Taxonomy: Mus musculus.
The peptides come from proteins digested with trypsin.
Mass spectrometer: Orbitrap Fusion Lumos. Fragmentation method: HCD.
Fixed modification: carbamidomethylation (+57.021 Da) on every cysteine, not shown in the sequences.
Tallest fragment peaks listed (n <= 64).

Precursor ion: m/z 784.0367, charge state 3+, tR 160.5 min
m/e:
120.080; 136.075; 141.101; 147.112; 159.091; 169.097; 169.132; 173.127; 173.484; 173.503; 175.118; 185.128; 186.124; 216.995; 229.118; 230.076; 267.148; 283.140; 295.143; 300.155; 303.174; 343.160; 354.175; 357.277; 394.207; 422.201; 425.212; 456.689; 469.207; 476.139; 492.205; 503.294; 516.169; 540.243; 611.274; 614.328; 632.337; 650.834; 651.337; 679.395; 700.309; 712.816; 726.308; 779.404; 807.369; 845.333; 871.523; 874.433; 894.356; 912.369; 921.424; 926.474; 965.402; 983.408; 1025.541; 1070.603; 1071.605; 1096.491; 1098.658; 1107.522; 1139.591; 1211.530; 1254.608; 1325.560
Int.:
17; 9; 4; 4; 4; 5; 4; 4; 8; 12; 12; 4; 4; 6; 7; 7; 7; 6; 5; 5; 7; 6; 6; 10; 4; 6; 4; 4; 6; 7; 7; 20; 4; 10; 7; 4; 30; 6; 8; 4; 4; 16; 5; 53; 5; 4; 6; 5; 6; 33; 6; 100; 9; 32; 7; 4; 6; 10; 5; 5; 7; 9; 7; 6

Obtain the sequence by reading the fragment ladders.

The precursor at m/z 784.0367 with charge 3+ has a neutral mass of 2349.088 Da.

y series, C-terminal end first, starting from the mass of water plus a proton (19.018):
y1 175.118: +156.100 = R
y2 303.174: +128.056 = Q
y4 503.294: +200.120 = a gap, perhaps L/I + S, or T + V
y5 632.337: +129.043 = E
y6 779.404: +147.067 = F
y7 926.474: +147.070 = F
y8 1025.541: +99.067 = V
y9 1139.591: +114.050 = N
y10 1254.608: +115.017 = D
From the last y ion up to MH+: 1095.49 = residues not identified by this step

Stepping through the b ions from the N-terminus, beginning from a proton (1.007):
b2 169.097: +168.090 = a gap, perhaps A + P
b4 354.175: +185.078 = a gap, perhaps A + N, or G + Q
b5 425.212: +71.037 = A
b6 540.243: +115.031 = D
b7 611.274: +71.031 = A
b8 726.308: +115.034 = tentatively D
b ion 912.369: +186.061 = a gap, perhaps W, or A + D, or E + G
b ion 983.408: +71.039 = A
b ion 1096.491: +113.083 = L/I
b ion 1211.530: +115.039 = D
b ion 1325.560: +114.030 = N

These steps get as far as <gap 168.090><gap 185.078>ADA<gap 115.034><gap 186.061>ALDNVFFE<gap 200.120>QR, leaving the gaps open. Each L may be isoleucine.

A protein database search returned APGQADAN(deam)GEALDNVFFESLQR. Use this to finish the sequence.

AP weighs 168.090, for the gap of 168.090.
GQ weighs 185.080, for the gap of 185.078.
N(deam) weighs 115.027, for the gap of 115.034.
GE weighs 186.064, for the gap of 186.061.
SL weighs 200.116, for the gap of 200.120.
The peptide's calculated mass is 2349.087 Da.

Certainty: 98%
Labelled peaks:
120.080 → imm(F)
141.101 → a2
169.097 → b2
175.118 → y1
185.128 → int AL
229.118 → int LD
230.076 → int DN
267.148 → int FF-CO
283.140 → int PGQ
295.143 → int FF
300.155 → int ALD
303.174 → y2
343.160 → int LDN
354.175 → b4
425.212 → b5
469.207 → int PGQAD
503.294 → y4
540.243 → b6
611.274 → b7
614.328 → y5-H2O
632.337 → y5
726.308 → b8
779.404 → y6
894.356 → b10-H2O
912.369 → b10
926.474 → y7
965.402 → b11-H2O
983.408 → b11
1025.541 → y8
1096.491 → b12
1139.591 → y9
1211.530 → b13
1254.608 → y10
1325.560 → b14